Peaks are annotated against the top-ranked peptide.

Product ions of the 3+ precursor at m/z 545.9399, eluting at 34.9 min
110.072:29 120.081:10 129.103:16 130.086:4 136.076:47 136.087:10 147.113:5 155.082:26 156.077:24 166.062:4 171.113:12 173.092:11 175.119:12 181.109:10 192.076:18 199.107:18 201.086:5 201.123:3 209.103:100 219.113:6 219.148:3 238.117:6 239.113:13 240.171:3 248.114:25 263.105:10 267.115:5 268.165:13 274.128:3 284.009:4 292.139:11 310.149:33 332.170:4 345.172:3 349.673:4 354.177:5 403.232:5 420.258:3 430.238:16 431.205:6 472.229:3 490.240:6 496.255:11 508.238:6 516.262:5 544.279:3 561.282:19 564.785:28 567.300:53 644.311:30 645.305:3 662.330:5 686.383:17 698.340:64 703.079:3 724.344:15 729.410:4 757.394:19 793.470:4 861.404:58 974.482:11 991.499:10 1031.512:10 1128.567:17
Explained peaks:
156.08 y1 +H
354.18 y3 +PT
567.30 y5 +GR
698.34 y6 +M
349.67 y6^2
861.40 y7 +Y
431.21 y7^2
974.48 y8 +I
1031.51 y9 +G
516.26 y9^2
1128.57 y10 +P
564.79 y10^2
209.10 b2 +AH
310.15 b3 +T
662.33 b7
239.11 y2-H2O
292.14 b3-H2O
490.24 b5-H2O
644.31 b7-H2O
757.39 b8-H2O
181.11 a2
155.08 int(PG)
171.11 int(GI)
199.11 int(TP)
268.17 int(PGI)
345.17 int(MGR)
110.07 immonium H
136.08 immonium Y
Putative IDs:
1. AHTPTPGIYMGRPTH | 0.99
Modified residues: none; Formula: C72H110N22O20S; Calculated monoisotopic mass: 1634.7987 Da; Protein's organism: Homo sapiens; Stretches of unproven order: A1-H2, P4-T5, G11-R12, P13-T14

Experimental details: Source organism: Homo sapiens. The data were collected using HCD fragmentation.